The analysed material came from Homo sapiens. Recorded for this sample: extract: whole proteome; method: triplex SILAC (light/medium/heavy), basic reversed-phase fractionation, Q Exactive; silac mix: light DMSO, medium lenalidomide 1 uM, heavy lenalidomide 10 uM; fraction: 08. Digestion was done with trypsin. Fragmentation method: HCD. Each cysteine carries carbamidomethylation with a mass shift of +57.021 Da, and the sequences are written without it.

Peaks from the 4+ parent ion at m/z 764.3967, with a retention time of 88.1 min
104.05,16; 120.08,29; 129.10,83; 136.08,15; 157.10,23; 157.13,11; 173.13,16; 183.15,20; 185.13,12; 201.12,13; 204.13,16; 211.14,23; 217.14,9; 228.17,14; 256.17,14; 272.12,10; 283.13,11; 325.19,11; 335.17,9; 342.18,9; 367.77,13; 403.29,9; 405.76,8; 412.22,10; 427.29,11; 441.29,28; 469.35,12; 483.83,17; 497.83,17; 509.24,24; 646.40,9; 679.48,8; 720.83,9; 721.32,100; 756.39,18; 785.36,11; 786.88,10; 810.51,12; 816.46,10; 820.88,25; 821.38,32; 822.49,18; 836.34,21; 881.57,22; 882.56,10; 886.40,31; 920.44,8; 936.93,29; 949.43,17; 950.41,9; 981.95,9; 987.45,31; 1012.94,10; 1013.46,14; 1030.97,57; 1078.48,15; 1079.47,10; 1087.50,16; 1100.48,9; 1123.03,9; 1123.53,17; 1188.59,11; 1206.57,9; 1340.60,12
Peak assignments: 204.13 y2, 335.17 y3, 509.24 y5, 721.32 y7, 836.34 y8, 949.43 y9, 1078.48 y10, 1206.57 y11, 720.83 y13^2+, 785.36 y14^2+, 820.88 y15^2+, 886.40 y16^2+, 936.93 y17^2+, 987.45 y18^2+, 1030.97 y19^2+, 1087.50 y20^2+, 1123.03 y21^2+, 228.17 b2, 469.35 b4, 679.48 b6, 405.76 b7^2+, 881.57 b8, 441.29 b8^2+, 497.83 b9^2+, 129.10 y1-H2O, 211.14 b2-NH3, 157.13 int. AL-CO, 173.13 int. LS-CO, 185.13 int. AL, 201.12 int. LS, 342.18 int. PLM, 104.05 imm M, 120.08 imm F, 821.38 y15^2+ iso1, 1123.53 y21^2+ iso1
Best match: VKKLPLMALSTTMAESFKELDPDSSMGK [99%]
PTMs: none | Chemical formula: C133H224N32O43S3 | Precursor error: +2.9 ppm | Order not fixed by the main ion series: V1-K2, K3-L4, P5-L6, S16-F17, P22-D23, G27-K28